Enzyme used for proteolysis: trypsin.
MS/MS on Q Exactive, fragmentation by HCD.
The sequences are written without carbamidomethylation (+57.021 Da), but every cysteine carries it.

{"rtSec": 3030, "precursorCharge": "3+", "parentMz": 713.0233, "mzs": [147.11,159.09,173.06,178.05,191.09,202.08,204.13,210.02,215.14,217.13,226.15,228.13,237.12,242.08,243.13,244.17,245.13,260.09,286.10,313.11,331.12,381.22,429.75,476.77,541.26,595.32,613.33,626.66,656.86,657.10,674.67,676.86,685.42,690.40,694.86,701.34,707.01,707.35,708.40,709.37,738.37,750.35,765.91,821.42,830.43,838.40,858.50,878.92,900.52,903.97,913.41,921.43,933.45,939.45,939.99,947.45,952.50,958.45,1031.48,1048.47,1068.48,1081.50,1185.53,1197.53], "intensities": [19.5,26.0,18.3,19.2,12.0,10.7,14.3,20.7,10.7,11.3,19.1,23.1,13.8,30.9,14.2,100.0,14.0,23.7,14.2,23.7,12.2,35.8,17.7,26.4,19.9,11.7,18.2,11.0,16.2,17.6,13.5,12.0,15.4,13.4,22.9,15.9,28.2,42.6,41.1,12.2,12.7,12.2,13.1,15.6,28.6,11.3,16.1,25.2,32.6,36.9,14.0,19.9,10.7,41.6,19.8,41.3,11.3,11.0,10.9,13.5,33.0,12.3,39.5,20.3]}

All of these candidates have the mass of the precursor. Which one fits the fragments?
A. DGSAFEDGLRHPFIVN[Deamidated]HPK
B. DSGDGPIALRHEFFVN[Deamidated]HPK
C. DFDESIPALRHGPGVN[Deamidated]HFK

The peptide is DGSAFEDGLRHPFIVN[Deamidated]HPK (A). Matched ions (b and y): 16 for A, 8 for B and 1 for C.

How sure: 0.98
Peaks accounted for: y1 147.11, b2 173.06, internal PF-CO 217.13, y2-H2O 226.15, b3-H2O 242.08, y2 244.17, internal PF 245.13, b3 260.09, b4-H2O 313.11, b4 331.12, y3 381.22, y8++ 476.77, y5 595.32, y16+++ 626.66, y18+++ 674.67, prec-H2O+++ 707.01, prec-NH3+++ 707.35, y6 708.40, y13++ 765.91, y14++ 830.43, b16++ 878.92, y15++ 903.97, b17++ 947.45, b10 1048.47, b11 1185.53